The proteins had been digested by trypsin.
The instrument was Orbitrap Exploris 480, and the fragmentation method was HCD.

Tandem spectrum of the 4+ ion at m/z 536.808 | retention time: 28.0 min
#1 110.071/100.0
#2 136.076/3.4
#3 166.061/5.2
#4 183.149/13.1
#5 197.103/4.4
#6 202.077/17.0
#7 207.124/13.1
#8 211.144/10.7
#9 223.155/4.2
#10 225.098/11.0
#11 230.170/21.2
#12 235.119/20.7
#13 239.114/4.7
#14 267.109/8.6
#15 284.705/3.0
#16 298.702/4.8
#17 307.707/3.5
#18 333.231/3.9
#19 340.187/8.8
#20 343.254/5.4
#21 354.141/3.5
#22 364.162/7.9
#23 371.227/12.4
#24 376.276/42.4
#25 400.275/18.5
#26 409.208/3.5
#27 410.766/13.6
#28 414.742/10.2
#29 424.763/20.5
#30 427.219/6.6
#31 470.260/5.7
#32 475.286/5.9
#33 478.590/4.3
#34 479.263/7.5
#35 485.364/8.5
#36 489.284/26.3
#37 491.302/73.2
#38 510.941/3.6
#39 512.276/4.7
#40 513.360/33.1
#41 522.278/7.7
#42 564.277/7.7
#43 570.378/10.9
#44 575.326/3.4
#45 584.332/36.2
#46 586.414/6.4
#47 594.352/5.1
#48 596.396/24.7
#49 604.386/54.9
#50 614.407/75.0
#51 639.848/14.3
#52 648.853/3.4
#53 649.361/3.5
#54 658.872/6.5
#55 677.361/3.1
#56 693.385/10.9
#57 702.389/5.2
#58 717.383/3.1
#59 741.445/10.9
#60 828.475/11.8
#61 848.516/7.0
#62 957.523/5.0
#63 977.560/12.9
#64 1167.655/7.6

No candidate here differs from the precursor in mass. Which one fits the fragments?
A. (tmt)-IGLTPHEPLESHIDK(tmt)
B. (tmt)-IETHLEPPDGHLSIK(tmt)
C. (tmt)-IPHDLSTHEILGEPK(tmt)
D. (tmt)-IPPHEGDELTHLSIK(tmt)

A ((tmt)-IGLTPHEPLESHIDK(tmt)). Match counts for b and y ions: 26 for A, 2 for B, 2 for C and 2 for D.

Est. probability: 99%
Assignments: 110.071 [immonium H], 614.407 [b4], 491.302 [y2], 604.386 [y3], 376.276 [y1], 584.332 [y8²⁺], 513.360 [b3], 489.284 [b7²⁺], 596.396 [b4-H2O], 230.170 [intact tag], 235.119 [internal-PH], 424.763 [b6²⁺], 400.275 [b2], 639.848 [y9-H2O²⁺], 183.149 [internal-PL-CO], 207.124 [internal-PH-CO], 977.560 [b7], 371.227 [y4²⁺], 828.475 [y5], 225.098 [internal-SH], 741.445 [y4], 693.385 [b11-H2O²⁺], 211.144 [internal-PL], 414.742 [y5²⁺], 340.187 [internal-EPL], 267.109 [internal-HE], 485.364 [a3], 364.162 [internal-PHE], 564.277 [internal-PLESH], 1167.655 [y8], 479.263 [y6²⁺], 848.516 [b6], 427.219 [internal-PLES], 658.872 [b10²⁺], 586.414 [a4], 470.260 [y6-H2O²⁺], 343.254 [b1], 702.389 [b11²⁺], 594.352 [b9²⁺], 957.523 [y6], 239.114 [internal-HE-CO], 197.103 [internal-SH-CO], 478.590 [y10³⁺], 510.941 [y11³⁺], 354.141 [internal-ESH], 648.853 [y9²⁺], 575.326 [y8-H2O²⁺], 717.383 [y10²⁺], 677.361 [internal-PLESHI]